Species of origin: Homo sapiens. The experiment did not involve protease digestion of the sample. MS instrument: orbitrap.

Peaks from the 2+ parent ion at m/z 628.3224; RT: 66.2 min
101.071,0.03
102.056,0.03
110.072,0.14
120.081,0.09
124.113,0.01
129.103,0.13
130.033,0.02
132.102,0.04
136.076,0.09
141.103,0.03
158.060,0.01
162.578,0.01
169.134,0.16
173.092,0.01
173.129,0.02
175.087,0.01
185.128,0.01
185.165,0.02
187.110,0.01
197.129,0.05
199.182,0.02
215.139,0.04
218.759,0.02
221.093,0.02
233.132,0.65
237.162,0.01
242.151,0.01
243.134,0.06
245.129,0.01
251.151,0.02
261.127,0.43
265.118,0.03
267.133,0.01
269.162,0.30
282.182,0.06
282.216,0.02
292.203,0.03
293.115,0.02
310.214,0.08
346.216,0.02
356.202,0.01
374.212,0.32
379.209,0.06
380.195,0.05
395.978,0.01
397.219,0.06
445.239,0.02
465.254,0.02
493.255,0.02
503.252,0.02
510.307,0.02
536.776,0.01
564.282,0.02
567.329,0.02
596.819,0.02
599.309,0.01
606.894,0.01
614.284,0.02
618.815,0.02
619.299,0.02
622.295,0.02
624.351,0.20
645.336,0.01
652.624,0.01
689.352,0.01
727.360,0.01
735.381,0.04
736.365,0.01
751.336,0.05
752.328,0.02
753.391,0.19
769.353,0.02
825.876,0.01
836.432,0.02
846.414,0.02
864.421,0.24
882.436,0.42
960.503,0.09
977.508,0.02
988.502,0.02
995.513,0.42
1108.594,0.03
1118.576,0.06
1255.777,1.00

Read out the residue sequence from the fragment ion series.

Given a precursor m/z of 628.3224 and a charge of 2+, the neutral mass equals 1254.630 Da.

y series, read from the C-terminus, starting from water plus a proton (19.018):
y1 132.102: +113.084 = L/I
y2 269.162: +137.060 = H
y3 397.219: +128.057 = Q
y4 510.307: +113.088 = L/I
y5 567.329: +57.022 = G
y6 624.351: +57.022 = G
y7 753.391: +129.040 = E
y8 882.436: +129.045 = E
y9 995.513: +113.077 = L/I
y10 1108.594: +113.081 = L/I
From: last y ion; to: whole peptide (MH+); difference: 147.04 = M(+15.99)

In the b series, reading runs from the N-terminus and begins at a proton (1.007):
b2 261.127: +260.120 = a gap that may be L/I + M(+15.99), or P + Y (this step gives no order)
b3 374.212: +113.085 = L/I
b4 503.252: +129.040 = E

Peptide: M[Oxidation]LIEEGGLQHL | calculated mass: 1254.628 Da. The ladders do not distinguish L from I.

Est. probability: 0.99
Labelled peaks: 132.102 [y1]; 269.162 [y2]; 397.219 [y3]; 510.307 [y4]; 567.329 [y5]; 624.351 [y6]; 753.391 [y7]; 882.436 [y8]; 995.513 [y9]; 1108.594 [y10]; 261.127 [b2]; 374.212 [b3]; 503.252 [b4]; 251.151 [y2-18]; 379.209 [y3-18]; 380.195 [y3-17]; 735.381 [y7-18]; 736.365 [y7-17]; 864.421 [y8-18]; 977.508 [y9-18]; 197.129 [b2-64]; 310.214 [b3-64]; 356.202 [b3-18]; 614.284 [b5-18]; 233.132 [a2]; 346.216 [a3]; 215.139 [internal-IE-28]; 242.151 [internal-LQ]; 243.134 [internal-IE]; 101.071 [immonium Q]; 102.056 [immonium E]; 110.072 [immonium H]